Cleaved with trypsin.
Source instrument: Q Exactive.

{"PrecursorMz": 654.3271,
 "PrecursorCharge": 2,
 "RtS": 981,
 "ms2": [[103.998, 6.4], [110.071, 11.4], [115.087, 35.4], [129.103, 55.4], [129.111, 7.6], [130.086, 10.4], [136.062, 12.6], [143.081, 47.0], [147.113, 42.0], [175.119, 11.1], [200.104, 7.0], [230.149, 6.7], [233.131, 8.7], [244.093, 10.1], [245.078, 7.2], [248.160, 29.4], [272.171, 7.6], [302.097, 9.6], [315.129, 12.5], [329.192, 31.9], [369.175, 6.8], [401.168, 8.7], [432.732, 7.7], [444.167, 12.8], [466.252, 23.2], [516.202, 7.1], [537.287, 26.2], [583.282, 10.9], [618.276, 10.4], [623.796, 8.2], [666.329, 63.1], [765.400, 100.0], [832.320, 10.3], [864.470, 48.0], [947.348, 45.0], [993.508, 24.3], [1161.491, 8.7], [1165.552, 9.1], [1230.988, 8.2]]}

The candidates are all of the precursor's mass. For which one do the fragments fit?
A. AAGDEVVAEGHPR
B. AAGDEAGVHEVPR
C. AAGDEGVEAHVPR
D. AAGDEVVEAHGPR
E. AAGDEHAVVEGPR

D, sequence AAGDEVVEAHGPR.

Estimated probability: 90%
Peak annotations: 110.071 immonium H | 115.087 a2 | 143.081 b2 | 175.119 y1 | 200.104 b3 | 244.093 internal AGD | 245.078 internal DE | 272.171 y2 | 302.097 internal GDE | 315.129 b4 | 329.192 y3 | 401.168 internal GDEV | 432.732 y8 2+ | 444.167 b5 | 466.252 y4 | 537.287 y5 | 583.282 y11 2+ | 666.329 y6 | 765.400 y7 | 864.470 y8 | 993.508 y9 | 1165.552 y11